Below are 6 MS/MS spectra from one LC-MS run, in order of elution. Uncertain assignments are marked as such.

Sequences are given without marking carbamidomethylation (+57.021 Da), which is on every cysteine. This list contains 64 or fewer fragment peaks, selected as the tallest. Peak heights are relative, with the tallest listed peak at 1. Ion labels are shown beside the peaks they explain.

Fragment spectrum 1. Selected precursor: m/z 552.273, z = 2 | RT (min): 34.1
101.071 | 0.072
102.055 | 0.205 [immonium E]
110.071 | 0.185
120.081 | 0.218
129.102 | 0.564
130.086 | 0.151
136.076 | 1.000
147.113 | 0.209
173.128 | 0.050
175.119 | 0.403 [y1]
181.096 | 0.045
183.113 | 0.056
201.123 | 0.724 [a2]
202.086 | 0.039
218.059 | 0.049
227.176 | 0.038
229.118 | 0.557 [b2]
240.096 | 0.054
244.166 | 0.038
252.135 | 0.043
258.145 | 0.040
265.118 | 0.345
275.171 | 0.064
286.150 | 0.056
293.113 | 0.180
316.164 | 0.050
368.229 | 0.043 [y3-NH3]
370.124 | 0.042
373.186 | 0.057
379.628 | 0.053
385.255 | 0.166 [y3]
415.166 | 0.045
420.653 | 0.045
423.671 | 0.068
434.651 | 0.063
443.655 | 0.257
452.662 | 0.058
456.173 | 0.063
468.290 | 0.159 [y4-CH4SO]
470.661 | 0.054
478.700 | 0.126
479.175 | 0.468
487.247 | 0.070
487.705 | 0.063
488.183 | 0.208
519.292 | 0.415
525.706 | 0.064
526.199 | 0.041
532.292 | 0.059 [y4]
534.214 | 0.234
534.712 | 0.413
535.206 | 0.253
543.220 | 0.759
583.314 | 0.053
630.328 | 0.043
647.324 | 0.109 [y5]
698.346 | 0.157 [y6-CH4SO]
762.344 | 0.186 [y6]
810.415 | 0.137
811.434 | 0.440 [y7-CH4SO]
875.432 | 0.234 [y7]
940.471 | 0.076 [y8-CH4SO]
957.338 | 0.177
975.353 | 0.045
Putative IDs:
- VELDN(+0.98)M(+15.99)PLR, 99%
Mods: deamidation on N5 and oxidation on M6
Observed mass: 1102.531 Da

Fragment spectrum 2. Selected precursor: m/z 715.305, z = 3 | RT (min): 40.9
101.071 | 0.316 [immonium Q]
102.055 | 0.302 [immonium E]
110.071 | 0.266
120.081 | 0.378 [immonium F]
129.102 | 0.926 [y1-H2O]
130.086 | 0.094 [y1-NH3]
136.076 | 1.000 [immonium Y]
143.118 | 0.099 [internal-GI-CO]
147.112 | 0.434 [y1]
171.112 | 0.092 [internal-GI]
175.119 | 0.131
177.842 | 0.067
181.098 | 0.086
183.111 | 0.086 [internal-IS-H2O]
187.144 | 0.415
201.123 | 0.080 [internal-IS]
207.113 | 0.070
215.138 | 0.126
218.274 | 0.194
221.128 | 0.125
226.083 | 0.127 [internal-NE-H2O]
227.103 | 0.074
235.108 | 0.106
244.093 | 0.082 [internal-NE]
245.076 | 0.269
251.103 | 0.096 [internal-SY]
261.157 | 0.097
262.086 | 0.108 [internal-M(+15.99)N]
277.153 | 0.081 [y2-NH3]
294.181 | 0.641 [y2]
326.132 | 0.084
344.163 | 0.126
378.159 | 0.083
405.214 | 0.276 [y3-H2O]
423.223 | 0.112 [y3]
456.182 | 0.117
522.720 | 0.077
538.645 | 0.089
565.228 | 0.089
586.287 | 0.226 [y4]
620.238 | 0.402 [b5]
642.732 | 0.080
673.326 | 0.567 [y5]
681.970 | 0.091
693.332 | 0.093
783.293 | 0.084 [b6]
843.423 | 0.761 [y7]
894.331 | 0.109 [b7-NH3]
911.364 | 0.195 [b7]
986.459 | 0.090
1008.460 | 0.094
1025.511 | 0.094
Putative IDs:
- MPVM(+31.99)EYQM(+15.99)NEGISYEFK, 45%
- M(+31.99)PVMEYQM(+15.99)NEGISYEFK, 40%
Positional isomers that this scan does not fully resolve.
Observed mass: 2142.893 Da

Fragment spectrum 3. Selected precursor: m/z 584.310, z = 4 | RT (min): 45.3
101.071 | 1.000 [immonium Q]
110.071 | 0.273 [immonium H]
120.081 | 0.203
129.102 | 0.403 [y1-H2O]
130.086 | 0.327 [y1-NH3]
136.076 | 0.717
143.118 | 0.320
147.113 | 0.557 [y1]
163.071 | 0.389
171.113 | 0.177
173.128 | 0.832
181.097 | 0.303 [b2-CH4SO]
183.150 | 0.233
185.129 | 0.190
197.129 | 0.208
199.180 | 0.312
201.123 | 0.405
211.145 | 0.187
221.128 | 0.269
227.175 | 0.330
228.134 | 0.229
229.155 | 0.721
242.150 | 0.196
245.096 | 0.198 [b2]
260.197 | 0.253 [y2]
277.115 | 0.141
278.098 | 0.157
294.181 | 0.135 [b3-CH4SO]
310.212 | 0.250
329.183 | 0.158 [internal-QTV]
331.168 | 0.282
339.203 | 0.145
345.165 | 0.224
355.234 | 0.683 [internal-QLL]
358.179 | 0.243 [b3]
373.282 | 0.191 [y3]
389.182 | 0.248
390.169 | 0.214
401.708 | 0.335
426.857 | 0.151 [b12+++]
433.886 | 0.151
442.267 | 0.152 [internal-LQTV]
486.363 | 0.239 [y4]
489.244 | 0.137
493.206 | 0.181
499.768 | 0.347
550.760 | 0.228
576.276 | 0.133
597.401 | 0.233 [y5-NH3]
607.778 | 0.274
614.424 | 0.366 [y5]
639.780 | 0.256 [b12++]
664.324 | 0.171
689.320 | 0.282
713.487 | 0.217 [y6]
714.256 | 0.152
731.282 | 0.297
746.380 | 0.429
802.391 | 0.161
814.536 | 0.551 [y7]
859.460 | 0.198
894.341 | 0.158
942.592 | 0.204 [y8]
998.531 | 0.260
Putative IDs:
- M(+15.99)PLATSTDHGHNLQTVQLLIK via the M+1 peak, 55%
- M(+15.99)PLATSTDHGHN(+0.98)LQTVQLLIK, 20%
Either deamidation, or the instrument picked a heavier isotope.
Observed mass: 2333.211 Da (M+1 peak)

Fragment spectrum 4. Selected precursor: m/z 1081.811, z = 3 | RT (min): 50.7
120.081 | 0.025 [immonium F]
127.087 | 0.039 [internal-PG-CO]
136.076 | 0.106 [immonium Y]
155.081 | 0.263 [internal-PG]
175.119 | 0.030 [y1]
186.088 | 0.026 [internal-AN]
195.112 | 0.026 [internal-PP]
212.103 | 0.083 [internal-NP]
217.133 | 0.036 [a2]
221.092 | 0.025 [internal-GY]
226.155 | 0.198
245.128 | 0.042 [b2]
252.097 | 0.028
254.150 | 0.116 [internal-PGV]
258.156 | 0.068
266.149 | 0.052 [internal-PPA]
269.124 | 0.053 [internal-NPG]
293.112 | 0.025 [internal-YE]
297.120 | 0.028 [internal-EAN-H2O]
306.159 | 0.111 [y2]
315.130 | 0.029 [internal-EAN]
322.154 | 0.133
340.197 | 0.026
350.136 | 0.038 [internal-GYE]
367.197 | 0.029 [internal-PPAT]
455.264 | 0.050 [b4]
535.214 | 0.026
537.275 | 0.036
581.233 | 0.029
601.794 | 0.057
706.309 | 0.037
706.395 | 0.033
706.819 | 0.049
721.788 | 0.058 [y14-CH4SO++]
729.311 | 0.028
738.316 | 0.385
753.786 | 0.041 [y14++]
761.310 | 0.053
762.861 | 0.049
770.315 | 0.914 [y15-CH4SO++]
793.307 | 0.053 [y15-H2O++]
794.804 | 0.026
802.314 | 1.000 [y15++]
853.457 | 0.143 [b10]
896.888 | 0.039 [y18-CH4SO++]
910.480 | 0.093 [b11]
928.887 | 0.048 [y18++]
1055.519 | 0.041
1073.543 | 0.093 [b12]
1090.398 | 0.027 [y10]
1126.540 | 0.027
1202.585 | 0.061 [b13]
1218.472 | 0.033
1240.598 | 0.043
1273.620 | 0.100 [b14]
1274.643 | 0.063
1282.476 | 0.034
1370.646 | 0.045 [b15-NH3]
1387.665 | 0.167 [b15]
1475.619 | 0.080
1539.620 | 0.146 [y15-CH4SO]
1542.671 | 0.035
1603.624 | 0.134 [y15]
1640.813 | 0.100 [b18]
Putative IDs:
- FPPLGGGGGIGYEANPGVPPATM(+15.99)SGSMM(+31.99)GSDMR, 20%
- FPPLGGGGGIGYEANPGVPPATM(+15.99)SGSM(+31.99)MGSDMR, 20%
Positional isomers that this scan does not fully resolve.
Observed mass: 3242.411 Da

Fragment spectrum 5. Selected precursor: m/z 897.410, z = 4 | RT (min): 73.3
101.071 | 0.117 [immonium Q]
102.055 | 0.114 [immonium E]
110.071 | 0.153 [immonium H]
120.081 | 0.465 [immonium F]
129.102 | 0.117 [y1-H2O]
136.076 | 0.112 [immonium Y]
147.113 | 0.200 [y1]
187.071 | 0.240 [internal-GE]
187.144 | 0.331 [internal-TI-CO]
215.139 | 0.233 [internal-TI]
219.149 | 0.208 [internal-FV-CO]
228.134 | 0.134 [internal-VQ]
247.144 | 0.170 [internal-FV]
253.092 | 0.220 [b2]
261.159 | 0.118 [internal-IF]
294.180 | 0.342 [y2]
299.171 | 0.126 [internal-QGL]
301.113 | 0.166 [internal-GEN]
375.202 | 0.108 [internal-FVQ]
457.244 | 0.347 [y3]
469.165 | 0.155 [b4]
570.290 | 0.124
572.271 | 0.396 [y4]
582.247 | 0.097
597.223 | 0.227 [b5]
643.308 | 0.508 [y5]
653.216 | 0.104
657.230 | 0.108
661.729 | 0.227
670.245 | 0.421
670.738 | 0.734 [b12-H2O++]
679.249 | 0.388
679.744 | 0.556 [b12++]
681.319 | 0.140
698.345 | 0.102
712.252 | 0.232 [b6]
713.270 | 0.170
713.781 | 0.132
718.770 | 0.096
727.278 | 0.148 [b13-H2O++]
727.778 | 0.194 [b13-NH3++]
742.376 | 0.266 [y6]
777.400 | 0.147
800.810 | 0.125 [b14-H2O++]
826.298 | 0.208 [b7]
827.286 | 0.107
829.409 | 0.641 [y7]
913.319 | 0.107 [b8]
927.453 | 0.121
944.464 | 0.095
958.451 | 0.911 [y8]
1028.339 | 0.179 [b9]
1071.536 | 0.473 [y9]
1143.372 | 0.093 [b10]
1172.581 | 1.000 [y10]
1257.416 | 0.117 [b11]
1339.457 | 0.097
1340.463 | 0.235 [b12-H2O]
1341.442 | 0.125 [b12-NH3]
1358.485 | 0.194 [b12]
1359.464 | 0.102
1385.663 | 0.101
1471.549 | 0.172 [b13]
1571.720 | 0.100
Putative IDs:
- HDSEQDNSDN(+0.98)NTIFVQGLGENVTIESVADYFK, 90%
- HDSEQDNSDNN(+0.98)TIFVQGLGENVTIESVADYFK, 5%
Positional isomers that this scan does not fully resolve.
Mods: deamidation on N10
Observed mass: 3585.611 Da

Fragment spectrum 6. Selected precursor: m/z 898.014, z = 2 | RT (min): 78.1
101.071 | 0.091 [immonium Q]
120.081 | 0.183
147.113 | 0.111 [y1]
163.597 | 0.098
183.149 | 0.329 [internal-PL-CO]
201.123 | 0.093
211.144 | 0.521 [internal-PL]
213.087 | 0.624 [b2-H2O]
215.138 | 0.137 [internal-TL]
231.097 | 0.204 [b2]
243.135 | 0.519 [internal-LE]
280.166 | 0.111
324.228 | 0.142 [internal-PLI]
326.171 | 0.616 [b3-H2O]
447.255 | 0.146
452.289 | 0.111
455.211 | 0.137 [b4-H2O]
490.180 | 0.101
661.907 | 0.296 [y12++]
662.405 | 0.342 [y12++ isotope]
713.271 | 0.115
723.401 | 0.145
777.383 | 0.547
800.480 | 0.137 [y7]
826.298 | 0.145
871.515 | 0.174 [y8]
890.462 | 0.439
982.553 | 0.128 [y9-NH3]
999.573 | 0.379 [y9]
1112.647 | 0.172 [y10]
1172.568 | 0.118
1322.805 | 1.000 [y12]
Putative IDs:
- ETLEPLIQAAQ(+0.98)LLQVK, 45%
- ETLEPLIQAAQLLQ(+0.98)VK, 40%
Positional isomers that this scan does not fully resolve.
Observed mass: 1794.013 Da

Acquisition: The analysed material came from Mus musculus. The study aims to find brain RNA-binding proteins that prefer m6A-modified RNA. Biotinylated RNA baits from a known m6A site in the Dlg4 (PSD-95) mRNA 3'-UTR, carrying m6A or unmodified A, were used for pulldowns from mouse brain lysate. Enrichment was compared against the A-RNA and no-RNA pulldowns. Sample conditions: material: brain lysate; extract: RNA pulldown eluate (biotin elution). The peptides come from proteins digested with trypsin. The instrument used was Q Exactive HF.